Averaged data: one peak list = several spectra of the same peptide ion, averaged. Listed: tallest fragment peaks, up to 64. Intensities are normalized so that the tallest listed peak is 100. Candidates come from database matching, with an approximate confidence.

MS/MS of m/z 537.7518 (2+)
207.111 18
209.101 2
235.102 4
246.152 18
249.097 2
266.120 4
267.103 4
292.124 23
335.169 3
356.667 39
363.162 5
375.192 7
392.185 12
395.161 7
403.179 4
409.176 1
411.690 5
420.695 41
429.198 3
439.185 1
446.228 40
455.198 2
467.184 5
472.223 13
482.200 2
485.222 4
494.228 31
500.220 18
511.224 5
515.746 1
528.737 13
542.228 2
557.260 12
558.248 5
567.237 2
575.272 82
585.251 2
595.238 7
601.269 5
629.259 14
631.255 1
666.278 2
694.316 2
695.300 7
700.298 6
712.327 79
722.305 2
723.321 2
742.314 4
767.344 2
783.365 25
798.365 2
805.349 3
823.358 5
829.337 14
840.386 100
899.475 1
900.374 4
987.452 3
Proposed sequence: SFGAHEAEAR (0.99)
Modifications: none; Molecular formula: C45H67N15O16; Monoisotopic mass: 1073.4890 Da; Cleavages seen: 9 of 9; Order not fixed by the main ion series: none
Ions assigned: 207.111 (a2), 209.101 (int. AH), 235.102 (b2), 246.152 (y2), 249.097 (int. HE-H2O), 266.120 (int. GAH), 267.103 (int. HE), 292.124 (b3), 335.169 (a4), 356.667 (y6^2), 363.162 (b4), 375.192 (y3), 392.185 (y7^2), 395.161 (int. GAHE), 409.176 (int. AHEA), 411.690 (y8-H2O^2), 420.695 (y8^2), 429.198 (y4-NH3), 446.228 (y4), 467.184 (int. HEAE), 472.223 (a5), 485.222 (y9-H2O^2), 494.228 (y9^2), 500.220 (b5), 528.737 (p-H2O^2), 557.260 (y5-H2O), 558.248 (y5-NH3), 575.272 (y5), 601.269 (a6), 629.259 (b6), 694.316 (y6-H2O), 695.300 (y6-NH3), 700.298 (b7), 712.327 (y6), 783.365 (y7), 823.358 (y8-NH3), 829.337 (b8), 840.386 (y8), 900.374 (b9), 987.452 (y9)

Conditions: The sample under study is from Zea mays. Precursors were fragmented using CID.